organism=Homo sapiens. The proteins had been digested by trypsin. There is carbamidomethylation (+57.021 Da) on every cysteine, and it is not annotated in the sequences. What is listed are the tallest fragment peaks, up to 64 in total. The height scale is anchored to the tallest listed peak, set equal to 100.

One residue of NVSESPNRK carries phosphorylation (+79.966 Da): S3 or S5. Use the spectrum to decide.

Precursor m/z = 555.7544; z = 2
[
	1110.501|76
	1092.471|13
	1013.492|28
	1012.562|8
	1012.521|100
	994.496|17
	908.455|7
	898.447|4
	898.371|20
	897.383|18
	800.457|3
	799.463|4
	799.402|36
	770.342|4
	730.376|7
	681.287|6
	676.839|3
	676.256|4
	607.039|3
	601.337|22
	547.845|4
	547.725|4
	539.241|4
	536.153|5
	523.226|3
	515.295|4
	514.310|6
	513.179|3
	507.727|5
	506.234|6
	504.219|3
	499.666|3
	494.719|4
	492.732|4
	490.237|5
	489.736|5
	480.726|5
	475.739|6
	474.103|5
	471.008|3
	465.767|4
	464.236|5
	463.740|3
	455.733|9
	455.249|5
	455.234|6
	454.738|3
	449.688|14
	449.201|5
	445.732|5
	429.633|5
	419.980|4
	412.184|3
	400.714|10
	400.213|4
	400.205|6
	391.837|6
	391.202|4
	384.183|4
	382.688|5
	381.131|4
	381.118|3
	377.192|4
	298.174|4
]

The site of modification is S3; the peptide is NVS(+79.97)ESPNRK. Placement on S3 fits b3 at 381.118, y5 at 601.337 and y6 at 730.376; placement on S5 does not.

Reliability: 99%
Labelled peaks: parent (1110.501) | y7-H3PO4 (799.402) | y5 (601.337) | y7 (897.383) | y6 (730.376) | y4 (514.310) | y7-H3PO4^2 (400.205) | y7^2 (449.201) | b3 (381.118) | b4-H3PO4 (412.184)